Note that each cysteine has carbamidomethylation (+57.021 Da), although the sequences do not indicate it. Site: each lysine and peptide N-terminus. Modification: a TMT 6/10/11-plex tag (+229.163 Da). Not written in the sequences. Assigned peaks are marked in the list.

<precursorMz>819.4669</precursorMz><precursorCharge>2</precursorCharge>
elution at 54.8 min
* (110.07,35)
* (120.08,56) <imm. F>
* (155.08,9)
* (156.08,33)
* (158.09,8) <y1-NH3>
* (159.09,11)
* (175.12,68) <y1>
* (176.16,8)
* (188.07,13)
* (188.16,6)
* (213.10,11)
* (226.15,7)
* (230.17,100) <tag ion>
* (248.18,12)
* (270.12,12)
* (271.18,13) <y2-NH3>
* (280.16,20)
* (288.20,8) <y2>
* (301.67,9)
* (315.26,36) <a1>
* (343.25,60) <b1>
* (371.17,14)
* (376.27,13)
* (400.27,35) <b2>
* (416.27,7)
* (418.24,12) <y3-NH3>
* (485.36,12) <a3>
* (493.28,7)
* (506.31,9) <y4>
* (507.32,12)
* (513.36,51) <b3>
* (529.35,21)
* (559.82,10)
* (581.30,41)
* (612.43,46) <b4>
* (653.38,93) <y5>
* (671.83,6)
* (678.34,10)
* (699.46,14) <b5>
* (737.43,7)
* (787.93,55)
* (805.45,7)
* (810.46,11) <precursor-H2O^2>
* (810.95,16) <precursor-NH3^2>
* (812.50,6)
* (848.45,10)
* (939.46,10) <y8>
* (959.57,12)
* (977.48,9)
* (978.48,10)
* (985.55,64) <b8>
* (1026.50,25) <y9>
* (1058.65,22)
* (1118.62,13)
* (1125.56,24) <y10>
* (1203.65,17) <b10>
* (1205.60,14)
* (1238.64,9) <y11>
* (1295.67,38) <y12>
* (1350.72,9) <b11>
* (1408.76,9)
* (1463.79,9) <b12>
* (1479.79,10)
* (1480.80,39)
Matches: {"LGLVSGNDFAFLR": 0.99}
Elemental formula: C73[13C]4H121N18[15N]O20; Calculated mass: 1636.9140 Da

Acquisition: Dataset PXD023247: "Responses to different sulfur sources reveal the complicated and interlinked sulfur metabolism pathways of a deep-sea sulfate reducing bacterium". The sample was obtained from Oceanidesulfovibrio marinus. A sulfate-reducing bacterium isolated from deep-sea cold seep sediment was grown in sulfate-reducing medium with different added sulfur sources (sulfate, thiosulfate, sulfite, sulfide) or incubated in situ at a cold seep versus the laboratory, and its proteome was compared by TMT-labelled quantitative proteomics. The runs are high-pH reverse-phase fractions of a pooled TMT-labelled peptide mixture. Sample details: run type: fraction series; strain: CS1; material: cells. Digested with trypsin. For these measurements the instrument was Q Exactive Plus and fragmentation was done by HCD.